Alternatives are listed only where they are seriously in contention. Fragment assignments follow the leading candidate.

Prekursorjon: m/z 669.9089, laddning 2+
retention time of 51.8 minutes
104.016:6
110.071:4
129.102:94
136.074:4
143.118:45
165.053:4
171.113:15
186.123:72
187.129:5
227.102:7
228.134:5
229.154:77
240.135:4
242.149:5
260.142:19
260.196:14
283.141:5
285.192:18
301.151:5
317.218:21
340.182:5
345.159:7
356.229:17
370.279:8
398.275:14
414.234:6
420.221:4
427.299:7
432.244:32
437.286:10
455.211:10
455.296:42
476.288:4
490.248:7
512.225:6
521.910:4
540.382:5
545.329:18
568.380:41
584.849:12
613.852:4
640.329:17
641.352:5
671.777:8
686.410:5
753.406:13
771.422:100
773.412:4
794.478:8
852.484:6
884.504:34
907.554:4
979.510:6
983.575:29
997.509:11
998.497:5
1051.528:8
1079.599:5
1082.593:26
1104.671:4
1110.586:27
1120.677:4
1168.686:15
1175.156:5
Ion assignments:
260.20	y2
317.22	y3
432.24	y4
545.33	y5
771.42	y7
884.50	y8
983.58	y9
1168.69	y11
584.85	y11++
171.11	b2
228.13	b3
356.23	b4
455.30	b5
568.38	b6
794.48	b8
907.55	b9
1079.60	b11
414.23	y4-H2O
753.41	y7-H2O
437.29	b5-H2O
143.12	a2
427.30	a5
540.38	a6
186.12	int. GK
227.10	int. PE
285.19	int. VGK
301.15	int. N[Deamidated]GK
398.28	int. GKVI
455.21	int. PELN[Deamidated]
640.33	int. PELN[Deamidated]GK
187.13	int. GK isotope
Best match: AVGKVIPELN[Deamidated]GKL
Match confidence: 90%
Runners-up: none in contention
PTMs: deamidation on N10
Backbone bonds with an ion: 9 of 12
Protein's organism: Homo sapiens
Order not shown by the fragments: A1-V2, P7-E8, K12-L13

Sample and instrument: Sample source (organism): Homo sapiens. Fragmentation = HCD.